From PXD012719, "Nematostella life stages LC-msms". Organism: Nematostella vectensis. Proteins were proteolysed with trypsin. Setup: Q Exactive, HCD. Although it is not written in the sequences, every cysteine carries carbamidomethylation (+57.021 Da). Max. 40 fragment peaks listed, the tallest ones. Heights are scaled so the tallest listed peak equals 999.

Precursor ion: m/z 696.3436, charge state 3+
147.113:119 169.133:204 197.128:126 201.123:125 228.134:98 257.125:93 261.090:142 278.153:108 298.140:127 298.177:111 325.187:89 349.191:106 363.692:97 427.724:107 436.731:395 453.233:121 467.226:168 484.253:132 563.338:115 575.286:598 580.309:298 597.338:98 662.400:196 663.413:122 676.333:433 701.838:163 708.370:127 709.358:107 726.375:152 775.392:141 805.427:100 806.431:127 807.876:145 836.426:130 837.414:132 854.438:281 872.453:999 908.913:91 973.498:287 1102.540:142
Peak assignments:
ion	m/z
y1	147.113
internal PV-CO	169.133
internal PV	197.128
internal VT	201.123
internal LN	228.134
b3	257.125
internal ME	261.090
y2	278.153
internal PEA	298.140
internal TPV	298.177
y3	349.191
y8-H2O++	427.724
y8++	436.731
b5-NH3	467.226
b5	484.253
y5	575.286
b6-NH3	580.309
b6	597.338
y6	676.333
b7-H2O	708.370
b7-NH3	709.358
b7	726.375
b8-H2O	836.426
b8-NH3	837.414
b8	854.438
y8	872.453
y9	973.498
y10	1102.540
Best hit: QGALNLEQMETPVTPEAMK (0.99)
Formula: C88H147N23O31S2 | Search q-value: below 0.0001 | Protein: phosphoenolpyruvate carboxykinase (GTP) (NEMVEDRAFT_v1g166171, A7S417) | Position in protein: 561-579 | Protein's organism: Nematostella vectensis | Precursor neutral mass: 2086.009 Da | Order not shown by the fragments: Q1-A3, L4-N5, P12-V13, P15-E16